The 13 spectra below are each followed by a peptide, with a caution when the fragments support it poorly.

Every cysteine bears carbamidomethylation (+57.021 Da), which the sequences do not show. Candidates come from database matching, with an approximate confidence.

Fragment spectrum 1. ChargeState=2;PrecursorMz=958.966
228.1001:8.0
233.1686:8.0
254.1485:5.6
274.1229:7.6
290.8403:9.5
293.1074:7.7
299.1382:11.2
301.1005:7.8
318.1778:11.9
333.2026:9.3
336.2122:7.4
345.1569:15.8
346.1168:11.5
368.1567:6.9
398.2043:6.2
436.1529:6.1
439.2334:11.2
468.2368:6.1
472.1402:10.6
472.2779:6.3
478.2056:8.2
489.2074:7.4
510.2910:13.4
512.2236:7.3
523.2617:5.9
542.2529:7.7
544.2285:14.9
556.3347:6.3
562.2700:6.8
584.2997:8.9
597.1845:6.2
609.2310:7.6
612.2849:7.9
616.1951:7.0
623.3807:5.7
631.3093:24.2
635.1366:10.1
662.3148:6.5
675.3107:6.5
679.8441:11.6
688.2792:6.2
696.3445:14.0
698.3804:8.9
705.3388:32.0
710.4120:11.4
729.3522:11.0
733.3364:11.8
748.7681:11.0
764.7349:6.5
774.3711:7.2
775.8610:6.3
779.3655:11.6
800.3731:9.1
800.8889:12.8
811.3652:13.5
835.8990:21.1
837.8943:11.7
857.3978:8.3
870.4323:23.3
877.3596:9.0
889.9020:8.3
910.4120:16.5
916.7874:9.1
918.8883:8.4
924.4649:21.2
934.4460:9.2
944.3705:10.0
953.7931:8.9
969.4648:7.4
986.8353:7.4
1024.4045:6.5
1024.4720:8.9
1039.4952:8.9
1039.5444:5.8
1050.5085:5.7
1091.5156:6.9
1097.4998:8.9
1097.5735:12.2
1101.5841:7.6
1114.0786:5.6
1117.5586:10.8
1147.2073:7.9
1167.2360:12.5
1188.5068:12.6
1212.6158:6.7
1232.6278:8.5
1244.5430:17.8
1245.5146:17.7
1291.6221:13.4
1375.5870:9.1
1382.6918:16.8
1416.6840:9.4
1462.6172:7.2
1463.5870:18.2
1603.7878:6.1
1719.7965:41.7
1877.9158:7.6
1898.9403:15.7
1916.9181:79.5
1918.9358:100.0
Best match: FVACGGLDNICSIYSLK [0.90]
Calculated mass: 1915.9172 Da; Backbone bonds with an ion: 10 of 16
Peak annotations:
* 318.18 = b3
* 478.21 = b4
* 510.29 = y4
* 623.38 = y5
* 705.34 = b7
* 710.41 = y6
* 800.37 = y14++
* 835.90 = y15++
* 870.43 = y7
* 1097.57 = y9
* 1212.62 = y10
* 1382.69 = y12
* 1916.92 = prec

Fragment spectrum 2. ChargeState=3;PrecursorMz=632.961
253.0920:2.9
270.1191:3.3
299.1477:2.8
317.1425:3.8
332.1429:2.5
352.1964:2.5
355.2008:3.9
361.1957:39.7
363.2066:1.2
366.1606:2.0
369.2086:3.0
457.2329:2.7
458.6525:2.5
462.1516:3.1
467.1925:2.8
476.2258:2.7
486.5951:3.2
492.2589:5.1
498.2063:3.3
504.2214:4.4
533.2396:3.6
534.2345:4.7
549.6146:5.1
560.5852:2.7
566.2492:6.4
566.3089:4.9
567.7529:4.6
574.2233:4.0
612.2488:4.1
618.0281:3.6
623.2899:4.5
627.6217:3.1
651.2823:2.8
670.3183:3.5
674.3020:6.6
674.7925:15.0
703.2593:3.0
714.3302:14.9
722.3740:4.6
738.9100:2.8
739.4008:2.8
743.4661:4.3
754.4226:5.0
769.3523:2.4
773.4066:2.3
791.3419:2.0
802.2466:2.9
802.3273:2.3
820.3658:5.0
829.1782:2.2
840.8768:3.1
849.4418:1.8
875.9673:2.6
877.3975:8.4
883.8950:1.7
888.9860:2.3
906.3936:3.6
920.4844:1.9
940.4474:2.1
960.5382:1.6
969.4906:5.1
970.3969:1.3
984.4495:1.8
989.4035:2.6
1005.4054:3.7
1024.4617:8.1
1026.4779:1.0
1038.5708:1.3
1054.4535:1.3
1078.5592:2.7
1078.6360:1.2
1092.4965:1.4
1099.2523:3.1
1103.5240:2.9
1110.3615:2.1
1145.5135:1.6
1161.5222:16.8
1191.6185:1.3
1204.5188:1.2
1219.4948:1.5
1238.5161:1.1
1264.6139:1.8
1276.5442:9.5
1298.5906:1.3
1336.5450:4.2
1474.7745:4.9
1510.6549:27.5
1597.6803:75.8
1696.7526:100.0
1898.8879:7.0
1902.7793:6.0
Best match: SIVSYADHFYHTDWR [0.99]
Calculated mass: 1895.8591 Da; Backbone bonds with an ion: 11 of 14
Peak annotations:
* 253.09 = internal DH
* 361.20 = y2
* 369.21 = b4-H2O
* 476.23 = y3
* 504.22 = y7-NH3++
* 674.30 = y10++
* 714.33 = y5
* 877.40 = y6
* 1024.46 = y7
* 1161.52 = y8
* 1276.54 = y9
* 1510.65 = y11
* 1597.68 = y12
* 1696.75 = y13

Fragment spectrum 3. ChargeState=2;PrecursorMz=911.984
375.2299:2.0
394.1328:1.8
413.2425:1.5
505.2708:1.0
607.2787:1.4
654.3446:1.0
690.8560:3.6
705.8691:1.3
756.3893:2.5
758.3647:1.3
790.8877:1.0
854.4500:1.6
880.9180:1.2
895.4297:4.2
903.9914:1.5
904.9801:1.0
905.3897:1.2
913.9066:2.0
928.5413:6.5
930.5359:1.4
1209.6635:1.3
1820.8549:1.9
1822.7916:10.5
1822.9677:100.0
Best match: PTITNSGSHPTEIIVTR [0.90]
Calculated mass: 1821.9585 Da; Backbone bonds with an ion: 6 of 16
Peak annotations:
* 375.23 = y3
* 413.24 = b4
* 705.87 = y13++
* 756.39 = y14++
* 758.36 = b8
* 854.45 = y16-H2O++
* 895.43 = b9
* 928.54 = y8
* 1209.66 = y11
* 1822.97 = prec

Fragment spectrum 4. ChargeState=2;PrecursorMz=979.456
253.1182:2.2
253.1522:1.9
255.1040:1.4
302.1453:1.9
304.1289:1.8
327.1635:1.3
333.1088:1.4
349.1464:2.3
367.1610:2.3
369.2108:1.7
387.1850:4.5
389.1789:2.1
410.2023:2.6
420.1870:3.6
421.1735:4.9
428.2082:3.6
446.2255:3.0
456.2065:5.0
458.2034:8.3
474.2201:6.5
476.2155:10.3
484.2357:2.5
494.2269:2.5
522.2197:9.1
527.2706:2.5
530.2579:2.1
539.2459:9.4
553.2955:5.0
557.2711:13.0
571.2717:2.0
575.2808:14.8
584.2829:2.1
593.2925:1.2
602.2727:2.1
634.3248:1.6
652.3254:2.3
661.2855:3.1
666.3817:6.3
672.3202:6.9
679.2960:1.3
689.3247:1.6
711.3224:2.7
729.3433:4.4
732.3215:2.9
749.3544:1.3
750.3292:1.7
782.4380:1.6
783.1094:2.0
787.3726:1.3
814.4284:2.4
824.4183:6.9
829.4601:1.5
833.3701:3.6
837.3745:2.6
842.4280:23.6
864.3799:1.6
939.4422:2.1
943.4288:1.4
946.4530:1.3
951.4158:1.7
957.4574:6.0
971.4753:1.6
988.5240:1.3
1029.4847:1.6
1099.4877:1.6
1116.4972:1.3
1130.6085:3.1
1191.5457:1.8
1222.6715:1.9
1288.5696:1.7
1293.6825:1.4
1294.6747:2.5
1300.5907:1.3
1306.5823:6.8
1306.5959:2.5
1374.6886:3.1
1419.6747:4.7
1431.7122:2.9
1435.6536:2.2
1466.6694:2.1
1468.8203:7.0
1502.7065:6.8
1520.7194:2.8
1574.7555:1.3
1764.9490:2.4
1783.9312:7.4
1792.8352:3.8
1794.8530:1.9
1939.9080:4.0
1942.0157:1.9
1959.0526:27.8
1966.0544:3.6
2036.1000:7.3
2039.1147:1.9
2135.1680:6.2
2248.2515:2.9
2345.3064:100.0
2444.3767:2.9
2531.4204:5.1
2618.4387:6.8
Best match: TGLDSPTGIDFSDITANSF [0.99]
Calculated mass: 1956.8953 Da; Backbone bonds with an ion: 14 of 18
Peak annotations:
* 253.12 = y2
* 349.15 = y3-H2O
* 367.16 = y3
* 369.21 = internal PTGI
* 387.19 = b4
* 420.19 = y4-H2O
* 421.17 = y4-NH3
* 446.23 = a5
* 456.21 = b5-H2O
* 474.22 = b5
* 522.22 = y5-NH3
* 539.25 = y5
* 571.27 = b6
* 634.32 = y6-H2O
* 652.33 = y6
* 672.32 = b7
* 711.32 = b8-H2O
* 729.34 = b8
* 749.35 = y7-H2O
* 750.33 = y7-NH3
* 814.43 = a9
* 824.42 = b9-H2O
* 837.37 = y8-NH3
* 842.43 = b9
* 939.44 = b10-H2O
* 957.46 = b10
* 1116.50 = y10
* 1191.55 = b12
* 1288.57 = b13-H2O
* 1306.58 = b13
* 1419.67 = b14
* 1466.67 = y14-H2O
* 1502.71 = b15-H2O
* 1520.72 = b15
* 1792.84 = b18

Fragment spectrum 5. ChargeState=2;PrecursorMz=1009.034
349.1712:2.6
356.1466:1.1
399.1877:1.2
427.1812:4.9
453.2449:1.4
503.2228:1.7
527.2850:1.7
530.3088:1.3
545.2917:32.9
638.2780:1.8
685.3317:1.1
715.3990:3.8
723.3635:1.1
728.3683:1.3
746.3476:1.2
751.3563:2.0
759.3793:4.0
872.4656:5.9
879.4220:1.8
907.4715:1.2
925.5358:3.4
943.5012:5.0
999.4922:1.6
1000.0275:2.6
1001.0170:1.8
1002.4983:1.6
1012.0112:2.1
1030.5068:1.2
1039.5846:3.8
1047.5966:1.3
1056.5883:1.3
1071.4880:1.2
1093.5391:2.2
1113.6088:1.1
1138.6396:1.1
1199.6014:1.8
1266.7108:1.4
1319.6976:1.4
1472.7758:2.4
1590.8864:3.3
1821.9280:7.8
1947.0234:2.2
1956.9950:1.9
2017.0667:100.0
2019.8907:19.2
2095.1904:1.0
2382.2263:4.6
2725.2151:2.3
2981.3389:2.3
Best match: APEEPNIQVNPLGIPVN(+0.98)SK [0.90]
Calculated mass: 2016.0528 Da; Backbone bonds with an ion: 9 of 18
Peak annotations:
* 349.17 = y3
* 356.15 = internal PEE
* 399.19 = a4
* 427.18 = b4
* 453.24 = internal PNIQ
* 527.29 = y5-H2O
* 545.29 = y5
* 638.28 = b6
* 715.40 = y7
* 723.36 = a7
* 751.36 = b7
* 879.42 = b8
* 925.54 = y9
* 1000.03 = prec-H2O++
* 1039.58 = y10
* 1138.64 = y11
* 1266.71 = y12
* 1472.78 = b14
* 1590.89 = y15
* 2017.07 = prec

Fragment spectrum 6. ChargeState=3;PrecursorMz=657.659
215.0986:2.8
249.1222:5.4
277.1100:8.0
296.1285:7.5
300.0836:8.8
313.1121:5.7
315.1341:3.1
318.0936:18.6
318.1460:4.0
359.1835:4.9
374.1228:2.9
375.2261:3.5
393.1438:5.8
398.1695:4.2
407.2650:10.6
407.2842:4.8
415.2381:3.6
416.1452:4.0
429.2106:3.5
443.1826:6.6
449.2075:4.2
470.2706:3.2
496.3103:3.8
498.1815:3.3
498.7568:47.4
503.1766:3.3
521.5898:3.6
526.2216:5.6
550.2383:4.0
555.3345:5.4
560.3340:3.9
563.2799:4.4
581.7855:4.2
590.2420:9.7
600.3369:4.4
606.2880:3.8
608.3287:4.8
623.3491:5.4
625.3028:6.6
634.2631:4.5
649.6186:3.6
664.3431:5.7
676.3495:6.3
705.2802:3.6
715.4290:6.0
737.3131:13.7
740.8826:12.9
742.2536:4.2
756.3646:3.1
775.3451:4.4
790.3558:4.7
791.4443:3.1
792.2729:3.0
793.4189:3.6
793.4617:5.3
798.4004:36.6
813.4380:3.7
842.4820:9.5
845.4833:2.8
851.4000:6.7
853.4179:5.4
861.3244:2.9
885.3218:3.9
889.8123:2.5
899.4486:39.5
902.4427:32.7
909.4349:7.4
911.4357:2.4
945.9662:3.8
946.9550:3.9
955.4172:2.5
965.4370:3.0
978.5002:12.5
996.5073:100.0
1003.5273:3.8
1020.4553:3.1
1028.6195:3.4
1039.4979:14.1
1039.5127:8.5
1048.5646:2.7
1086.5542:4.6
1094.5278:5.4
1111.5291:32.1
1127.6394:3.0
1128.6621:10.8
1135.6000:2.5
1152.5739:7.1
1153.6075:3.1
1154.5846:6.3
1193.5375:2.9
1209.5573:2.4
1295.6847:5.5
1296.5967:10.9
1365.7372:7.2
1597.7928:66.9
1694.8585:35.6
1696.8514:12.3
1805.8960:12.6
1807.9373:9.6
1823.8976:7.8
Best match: FEVN(+0.98)NTILHPEIVECR [0.95]
Calculated mass: 1969.9568 Da; Backbone bonds with an ion: 8 of 15
Peak annotations:
* 249.12 = a2
* 676.35 = y5
* 740.88 = y12++
* 798.40 = y13++
* 902.44 = y7
* 1039.50 = y8
* 1152.57 = y9
* 1694.86 = y14
* 1805.90 = y15-H2O
* 1823.90 = y15

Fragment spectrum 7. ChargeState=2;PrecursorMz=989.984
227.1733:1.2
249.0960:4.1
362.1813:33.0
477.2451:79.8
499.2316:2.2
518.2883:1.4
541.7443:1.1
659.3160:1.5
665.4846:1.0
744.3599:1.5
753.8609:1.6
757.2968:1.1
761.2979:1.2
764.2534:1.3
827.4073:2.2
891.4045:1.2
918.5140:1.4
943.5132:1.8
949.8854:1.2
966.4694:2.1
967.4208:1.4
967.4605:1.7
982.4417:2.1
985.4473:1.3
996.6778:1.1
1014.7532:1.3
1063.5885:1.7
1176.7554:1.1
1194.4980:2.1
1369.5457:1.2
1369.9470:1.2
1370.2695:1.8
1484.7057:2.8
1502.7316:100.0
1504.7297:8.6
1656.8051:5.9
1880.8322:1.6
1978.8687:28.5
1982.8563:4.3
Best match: no confident match

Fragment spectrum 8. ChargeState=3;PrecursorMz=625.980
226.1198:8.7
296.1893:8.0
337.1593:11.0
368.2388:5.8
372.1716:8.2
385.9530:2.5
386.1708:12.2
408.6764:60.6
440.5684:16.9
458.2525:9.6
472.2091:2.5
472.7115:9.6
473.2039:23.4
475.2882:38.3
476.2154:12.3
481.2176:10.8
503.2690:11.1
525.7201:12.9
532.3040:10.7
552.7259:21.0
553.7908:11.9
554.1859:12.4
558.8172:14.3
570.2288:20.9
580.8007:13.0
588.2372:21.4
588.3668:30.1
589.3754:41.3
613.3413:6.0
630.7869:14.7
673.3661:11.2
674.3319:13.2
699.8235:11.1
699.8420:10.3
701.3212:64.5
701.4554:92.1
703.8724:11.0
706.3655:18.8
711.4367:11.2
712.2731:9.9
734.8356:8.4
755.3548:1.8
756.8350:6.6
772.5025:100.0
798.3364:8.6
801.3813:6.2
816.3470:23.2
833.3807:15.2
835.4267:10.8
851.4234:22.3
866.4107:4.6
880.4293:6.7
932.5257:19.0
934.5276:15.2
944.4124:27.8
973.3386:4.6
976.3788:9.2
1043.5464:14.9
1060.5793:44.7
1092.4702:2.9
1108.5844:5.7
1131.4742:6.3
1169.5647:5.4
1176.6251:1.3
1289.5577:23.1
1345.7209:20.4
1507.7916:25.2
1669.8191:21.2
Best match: GN(+0.98)RGDSIDQCALIQSIK [0.90]
Calculated mass: 1874.9156 Da; Backbone bonds with an ion: 9 of 16
Peak annotations:
* 386.17 = b4
* 408.68 = b8++
* 458.25 = y4-NH3
* 472.71 = b9++
* 475.29 = y4
* 552.73 = b10++
* 570.23 = b6-H2O
* 588.24 = b6
* 588.37 = y5
* 701.32 = b7
* 701.46 = y6
* 756.84 = b14-NH3++
* 772.50 = y7
* 798.34 = b8-H2O
* 816.35 = b8
* 932.53 = y8
* 944.41 = b9
* 1043.55 = y9-NH3
* 1060.58 = y9

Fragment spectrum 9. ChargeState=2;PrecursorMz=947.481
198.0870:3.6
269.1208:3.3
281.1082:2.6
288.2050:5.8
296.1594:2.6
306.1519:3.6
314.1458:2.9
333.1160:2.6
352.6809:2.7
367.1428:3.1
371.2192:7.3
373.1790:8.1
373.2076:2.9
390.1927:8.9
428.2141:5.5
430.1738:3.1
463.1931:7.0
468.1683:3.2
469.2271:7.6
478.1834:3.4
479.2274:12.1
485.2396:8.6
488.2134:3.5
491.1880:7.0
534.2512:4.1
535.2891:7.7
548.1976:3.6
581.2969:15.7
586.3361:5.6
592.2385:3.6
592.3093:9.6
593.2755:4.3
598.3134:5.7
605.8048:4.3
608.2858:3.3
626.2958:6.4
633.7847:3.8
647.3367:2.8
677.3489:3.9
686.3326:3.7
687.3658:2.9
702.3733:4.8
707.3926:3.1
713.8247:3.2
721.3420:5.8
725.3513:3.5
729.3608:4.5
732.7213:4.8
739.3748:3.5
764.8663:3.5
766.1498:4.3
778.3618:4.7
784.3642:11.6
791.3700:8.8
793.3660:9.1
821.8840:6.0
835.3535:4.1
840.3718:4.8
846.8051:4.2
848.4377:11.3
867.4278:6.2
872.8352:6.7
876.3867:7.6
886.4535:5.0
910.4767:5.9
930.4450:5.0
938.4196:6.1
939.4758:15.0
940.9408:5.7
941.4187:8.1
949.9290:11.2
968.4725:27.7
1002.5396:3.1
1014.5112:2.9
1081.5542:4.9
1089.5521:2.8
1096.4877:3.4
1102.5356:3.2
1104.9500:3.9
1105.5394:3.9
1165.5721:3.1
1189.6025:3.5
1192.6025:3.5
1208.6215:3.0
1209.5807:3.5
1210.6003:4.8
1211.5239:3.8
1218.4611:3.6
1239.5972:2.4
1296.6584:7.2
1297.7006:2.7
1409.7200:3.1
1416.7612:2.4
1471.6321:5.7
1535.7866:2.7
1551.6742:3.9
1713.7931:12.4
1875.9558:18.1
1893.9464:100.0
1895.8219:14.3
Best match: QALN(+0.98)GLSQLTYTSGNPTK [0.65]
Peak annotations:
* 296.16 = b3-NH3
* 428.21 = b4
* 485.24 = b5
* 581.30 = b6-NH3
* 598.31 = b6
* 725.35 = y14-NH3++
* 867.43 = y8
* 968.47 = y9
* 1081.55 = y10
* 1192.60 = y11-NH3
* 1296.66 = y12
* 1409.72 = y13

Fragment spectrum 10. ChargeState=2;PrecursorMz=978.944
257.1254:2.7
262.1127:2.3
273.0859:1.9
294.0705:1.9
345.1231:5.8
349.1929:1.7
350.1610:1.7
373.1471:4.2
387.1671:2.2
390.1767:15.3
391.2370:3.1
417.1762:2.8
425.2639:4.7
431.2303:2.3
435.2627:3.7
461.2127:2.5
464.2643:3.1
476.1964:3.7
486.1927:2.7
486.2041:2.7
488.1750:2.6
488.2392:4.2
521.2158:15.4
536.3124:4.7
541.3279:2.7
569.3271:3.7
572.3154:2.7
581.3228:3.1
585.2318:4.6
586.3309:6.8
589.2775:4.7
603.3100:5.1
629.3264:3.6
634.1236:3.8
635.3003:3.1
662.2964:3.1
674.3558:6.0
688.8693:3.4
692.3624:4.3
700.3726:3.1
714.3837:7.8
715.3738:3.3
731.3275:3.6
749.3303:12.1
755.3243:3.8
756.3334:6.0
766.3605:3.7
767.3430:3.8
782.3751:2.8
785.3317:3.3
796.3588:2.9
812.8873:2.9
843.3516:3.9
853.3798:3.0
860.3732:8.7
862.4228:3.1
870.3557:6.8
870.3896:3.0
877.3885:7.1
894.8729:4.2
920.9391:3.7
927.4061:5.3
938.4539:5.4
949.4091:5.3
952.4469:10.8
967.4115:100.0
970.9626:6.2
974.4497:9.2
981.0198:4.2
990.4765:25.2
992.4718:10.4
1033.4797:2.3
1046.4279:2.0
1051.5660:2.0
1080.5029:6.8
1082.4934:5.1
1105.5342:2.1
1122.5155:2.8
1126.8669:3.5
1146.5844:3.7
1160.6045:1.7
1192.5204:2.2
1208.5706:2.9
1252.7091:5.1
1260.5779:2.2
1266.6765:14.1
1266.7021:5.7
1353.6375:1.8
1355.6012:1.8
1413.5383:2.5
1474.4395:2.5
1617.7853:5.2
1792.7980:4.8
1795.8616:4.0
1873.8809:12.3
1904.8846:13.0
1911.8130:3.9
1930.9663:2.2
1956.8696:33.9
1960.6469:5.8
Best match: FNQMLN(+0.98)QIPN(+0.98)DYQSSR [0.75] / FNQMLN(+0.98)QIPNDYQ(+0.98)SSR [0.05]
Peak annotations for the first candidate:
* 373.15 = b3-NH3
* 390.18 = b3
* 521.22 = b4
* 662.30 = y11++
* 731.33 = b6-H2O
* 749.33 = b6
* 755.32 = y6
* 860.37 = b7-NH3
* 870.36 = y7
* 877.39 = b7
* 949.41 = y8-H2O
* 967.41 = y8
* 990.48 = b8
* 1080.50 = y9
* 1208.57 = y10
* 1792.80 = y15-NH3
* 1956.87 = prec

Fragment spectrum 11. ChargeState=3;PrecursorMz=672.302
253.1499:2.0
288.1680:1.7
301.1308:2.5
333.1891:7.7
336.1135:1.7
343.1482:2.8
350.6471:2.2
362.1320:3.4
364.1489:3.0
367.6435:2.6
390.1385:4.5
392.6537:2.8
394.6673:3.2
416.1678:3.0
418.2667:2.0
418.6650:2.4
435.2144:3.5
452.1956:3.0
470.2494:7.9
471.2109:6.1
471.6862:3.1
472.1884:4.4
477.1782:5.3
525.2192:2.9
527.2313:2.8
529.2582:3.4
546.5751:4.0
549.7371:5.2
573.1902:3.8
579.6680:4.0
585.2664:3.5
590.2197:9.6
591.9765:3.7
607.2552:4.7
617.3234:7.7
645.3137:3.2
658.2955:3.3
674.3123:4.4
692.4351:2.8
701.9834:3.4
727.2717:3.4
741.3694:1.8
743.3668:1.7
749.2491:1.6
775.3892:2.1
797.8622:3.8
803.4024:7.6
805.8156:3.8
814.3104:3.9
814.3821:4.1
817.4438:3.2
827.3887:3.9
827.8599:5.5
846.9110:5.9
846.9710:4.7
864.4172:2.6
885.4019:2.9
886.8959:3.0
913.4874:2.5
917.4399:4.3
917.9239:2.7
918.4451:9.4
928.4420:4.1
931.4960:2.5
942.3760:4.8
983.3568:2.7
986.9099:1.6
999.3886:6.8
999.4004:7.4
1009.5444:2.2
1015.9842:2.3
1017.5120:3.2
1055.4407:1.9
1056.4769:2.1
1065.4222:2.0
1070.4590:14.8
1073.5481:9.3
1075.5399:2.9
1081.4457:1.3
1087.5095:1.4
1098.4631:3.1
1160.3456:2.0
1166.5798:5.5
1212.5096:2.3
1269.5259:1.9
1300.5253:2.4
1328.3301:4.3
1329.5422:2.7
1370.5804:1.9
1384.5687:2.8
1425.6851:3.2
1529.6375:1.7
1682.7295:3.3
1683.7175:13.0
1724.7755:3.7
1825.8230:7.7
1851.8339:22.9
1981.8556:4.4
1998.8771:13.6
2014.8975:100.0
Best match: (+26.02)-YGDNNHSQGVNWFHWK [0.75]
Peak annotations:
* 333.19 = y2
* 362.13 = b3
* 364.15 = b6++
* 470.25 = y3
* 471.69 = b8++
* 549.74 = b10++
* 573.19 = b5-NH3
* 590.22 = b5
* 617.32 = y4
* 727.27 = b6
* 803.40 = y5
* 814.31 = b7
* 827.39 = y13++
* 917.44 = y6
* 942.38 = b8
* 999.39 = b9
* 1073.55 = y8
* 1081.45 = b10-NH3
* 1098.46 = b10
* 1212.51 = b11
* 1425.69 = y11
* 1682.73 = b14
* 1825.82 = y15
* 2014.90 = prec

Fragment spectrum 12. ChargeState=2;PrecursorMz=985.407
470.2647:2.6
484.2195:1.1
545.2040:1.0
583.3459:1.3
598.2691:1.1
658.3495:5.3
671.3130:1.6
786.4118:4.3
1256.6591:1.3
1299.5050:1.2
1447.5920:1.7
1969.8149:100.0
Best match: MLYDMENPPADEYFGR + a sodium ion in place of a proton (+21.982 Da) (site open) [0.40]
Peak annotations:
* 671.31 = y5
* 1299.51 = b11
* 1447.59 = y12
* 1969.81 = prec

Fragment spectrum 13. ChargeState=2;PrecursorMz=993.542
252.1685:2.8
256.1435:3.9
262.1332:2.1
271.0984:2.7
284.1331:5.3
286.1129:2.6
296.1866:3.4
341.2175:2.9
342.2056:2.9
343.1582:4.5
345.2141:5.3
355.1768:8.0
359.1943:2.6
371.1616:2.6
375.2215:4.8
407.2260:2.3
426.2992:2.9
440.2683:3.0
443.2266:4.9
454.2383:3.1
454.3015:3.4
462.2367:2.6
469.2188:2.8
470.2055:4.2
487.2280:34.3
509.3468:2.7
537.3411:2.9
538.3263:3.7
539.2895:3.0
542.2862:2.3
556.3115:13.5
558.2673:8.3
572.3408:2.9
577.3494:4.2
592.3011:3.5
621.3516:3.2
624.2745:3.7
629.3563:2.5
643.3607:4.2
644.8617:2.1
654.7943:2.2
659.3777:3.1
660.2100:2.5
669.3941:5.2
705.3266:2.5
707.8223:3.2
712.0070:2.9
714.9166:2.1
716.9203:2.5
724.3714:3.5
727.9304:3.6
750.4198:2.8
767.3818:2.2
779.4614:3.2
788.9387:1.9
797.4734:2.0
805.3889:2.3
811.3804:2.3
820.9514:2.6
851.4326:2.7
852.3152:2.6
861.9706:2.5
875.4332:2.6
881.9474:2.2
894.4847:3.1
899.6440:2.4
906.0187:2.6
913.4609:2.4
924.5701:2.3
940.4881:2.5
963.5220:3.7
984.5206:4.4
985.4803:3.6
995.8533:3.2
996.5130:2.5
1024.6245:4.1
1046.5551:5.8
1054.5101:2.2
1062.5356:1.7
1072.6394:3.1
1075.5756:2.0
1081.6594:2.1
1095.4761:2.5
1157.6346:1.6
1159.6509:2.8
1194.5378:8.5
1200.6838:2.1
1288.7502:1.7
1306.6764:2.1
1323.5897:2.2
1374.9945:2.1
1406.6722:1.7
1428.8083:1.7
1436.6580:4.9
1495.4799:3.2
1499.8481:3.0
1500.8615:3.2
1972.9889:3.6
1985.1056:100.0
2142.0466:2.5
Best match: VGLAIKPGTSVEYLAPWAN [0.60]
Peak annotations:
* 252.17 = b3-H2O
* 341.22 = b4
* 454.30 = b5
* 469.22 = y4-H2O
* 470.21 = y4-NH3
* 487.23 = y4
* 558.27 = y5
* 714.92 = b14++
* 750.42 = b15++
* 984.52 = prec-H2O++
* 1062.54 = y9
* 1428.81 = b14
* 1499.85 = b15
* 1500.86 = b15 isotope

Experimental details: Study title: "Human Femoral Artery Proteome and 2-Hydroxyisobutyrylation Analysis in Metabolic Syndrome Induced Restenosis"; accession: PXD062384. Species: Homo sapiens. The enzyme used for digestion was trypsin. MS instrument: timsTOF Pro. The software merged each recognised isotope cluster into one peak at charge 1.